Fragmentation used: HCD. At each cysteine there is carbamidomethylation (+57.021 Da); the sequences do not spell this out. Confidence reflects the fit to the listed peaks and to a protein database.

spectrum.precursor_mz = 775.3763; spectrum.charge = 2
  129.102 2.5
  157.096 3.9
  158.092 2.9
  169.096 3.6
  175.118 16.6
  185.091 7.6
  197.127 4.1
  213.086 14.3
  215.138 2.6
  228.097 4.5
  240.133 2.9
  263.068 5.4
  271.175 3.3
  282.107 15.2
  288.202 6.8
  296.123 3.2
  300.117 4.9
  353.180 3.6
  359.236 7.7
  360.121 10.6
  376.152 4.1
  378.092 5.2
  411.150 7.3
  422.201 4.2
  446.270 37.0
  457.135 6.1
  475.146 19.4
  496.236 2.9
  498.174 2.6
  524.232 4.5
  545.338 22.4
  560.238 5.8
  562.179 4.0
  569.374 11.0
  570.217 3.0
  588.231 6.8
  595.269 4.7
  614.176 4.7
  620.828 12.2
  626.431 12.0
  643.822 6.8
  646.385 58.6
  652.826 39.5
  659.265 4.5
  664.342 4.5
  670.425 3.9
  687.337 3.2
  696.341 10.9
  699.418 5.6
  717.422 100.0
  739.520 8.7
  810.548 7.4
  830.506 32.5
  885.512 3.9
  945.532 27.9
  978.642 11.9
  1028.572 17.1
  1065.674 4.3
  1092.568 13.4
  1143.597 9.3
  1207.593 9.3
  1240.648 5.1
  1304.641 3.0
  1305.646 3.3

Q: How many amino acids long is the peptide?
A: 15 residues long.

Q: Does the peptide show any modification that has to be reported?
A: Yes. Reportable: oxidation on M6.

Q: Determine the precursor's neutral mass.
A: 1548.738 Da, from (m/z − 1.00728) × 2.

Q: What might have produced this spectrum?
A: ASSPDM[+15.9949]DLATVSALR, probability 0.99

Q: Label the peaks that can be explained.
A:
- internal SP-CO, 157.096
- y1-NH3, 158.092
- y1, 175.118
- internal SP, 185.091
- internal PD, 213.086
- b3-H2O, 228.097
- internal DM[+15.9949], 263.068
- y2-NH3, 271.175
- internal SPD-H2O, 282.107
- y2, 288.202
- internal SPD, 300.117
- y3, 359.236
- internal PDM[+15.9949], 360.121
- internal M[+15.9949]DL, 376.152
- internal DM[+15.9949]D, 378.092
- y4, 446.270
- internal PDM[+15.9949]D, 475.146
- y5, 545.338
- internal PDM[+15.9949]DL, 588.231
- y12-CH4SO++, 620.828
- y12-H2O++, 643.822
- y6, 646.385
- y12++, 652.826
- internal PDM[+15.9949]DLA, 659.265
- y13-CH4SO++, 664.342
- y13-H2O++, 687.337
- y13++, 696.341
- y7-H2O, 699.418
- y7, 717.422
- y8, 830.506
- y9, 945.532
- y10-CH4SO, 1028.572
- y10, 1092.568
- y11-CH4SO, 1143.597
- y11, 1207.593
- y12-CH4SO, 1240.648
- y12, 1304.641
- y12 isotope, 1305.646

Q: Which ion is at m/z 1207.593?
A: The peak at m/z 1207.593 is y11: the last 11 residues (DMDLATVSALR), charge 1+.

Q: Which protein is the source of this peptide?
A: Pyrroline-5-carboxylate reductase 1, mitochondrial (PYCR1, P32322), residues 32 to 46.

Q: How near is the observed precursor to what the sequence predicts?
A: That is an error of -4.7 ppm, since the calculated m/z is 775.3800.

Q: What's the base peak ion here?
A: mz=717.422; ion=y7; description=the last 7 residues (ATVSALR), charge 1+